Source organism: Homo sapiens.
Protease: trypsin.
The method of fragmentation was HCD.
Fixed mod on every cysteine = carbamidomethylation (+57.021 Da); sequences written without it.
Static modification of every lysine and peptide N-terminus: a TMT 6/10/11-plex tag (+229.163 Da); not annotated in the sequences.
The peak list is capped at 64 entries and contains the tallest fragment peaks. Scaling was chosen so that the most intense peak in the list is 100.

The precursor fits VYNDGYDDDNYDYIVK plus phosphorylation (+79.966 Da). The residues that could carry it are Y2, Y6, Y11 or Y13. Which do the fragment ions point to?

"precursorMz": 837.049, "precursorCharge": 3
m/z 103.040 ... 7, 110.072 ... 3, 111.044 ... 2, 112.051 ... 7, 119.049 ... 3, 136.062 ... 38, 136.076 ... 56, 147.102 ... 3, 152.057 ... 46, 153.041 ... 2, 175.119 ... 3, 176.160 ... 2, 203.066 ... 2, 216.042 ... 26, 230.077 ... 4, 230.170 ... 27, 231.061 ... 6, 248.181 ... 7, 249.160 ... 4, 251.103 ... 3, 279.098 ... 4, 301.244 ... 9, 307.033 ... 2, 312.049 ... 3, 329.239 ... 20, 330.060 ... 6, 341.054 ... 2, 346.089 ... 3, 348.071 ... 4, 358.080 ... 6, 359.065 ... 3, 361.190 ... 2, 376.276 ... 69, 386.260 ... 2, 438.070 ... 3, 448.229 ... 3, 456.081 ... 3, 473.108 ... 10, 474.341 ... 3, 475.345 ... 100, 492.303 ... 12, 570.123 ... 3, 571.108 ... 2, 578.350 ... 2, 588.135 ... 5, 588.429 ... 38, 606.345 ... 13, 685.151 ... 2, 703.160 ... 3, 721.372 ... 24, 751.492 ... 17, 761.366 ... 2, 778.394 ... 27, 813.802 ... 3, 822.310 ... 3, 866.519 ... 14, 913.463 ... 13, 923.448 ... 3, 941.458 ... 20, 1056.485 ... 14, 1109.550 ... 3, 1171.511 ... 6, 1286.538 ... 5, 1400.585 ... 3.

VYNDGYDDDNY(+79.97)DYIVK, with Y11 as the site. Fits Y11, not Y13: y4 at 751.492 and y5 at 866.519. Evidence: b6 at 941.458, b7 at 1056.485 and b8 at 1171.511. Fits Y11. Does not fit Y6. The signal assigned to b4 at 721.372, b5 at 778.394 and b6 at 941.458 is compatible with Y11 and not with Y2.

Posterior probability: 99%
Fragment matches:
376.276: y1
475.345: y2
588.429: y3
751.492: y4
866.519: y5
1109.550: y6
329.239: b1
492.303: b2
606.345: b3
721.372: b4
778.394: b5
941.458: b6
1056.485: b7
1171.511: b8
1286.538: b9
1400.585: b10
761.366: b5-NH3
923.448: b6-H2O
301.244: a1
578.350: a3
913.463: a6
203.066: int. DD-CO
230.077: int. ND
231.061: int. DD
251.103: int. YD-CO
279.098: int. YD
346.089: int. DDD
358.080: int. NY(+79.97)
359.065: int. Y(+79.97)D
473.108: int. DNY(+79.97)
588.135: int. DDNY(+79.97)
136.076: imm(Y)
216.042: imm(Y(ph))
230.170: whole tag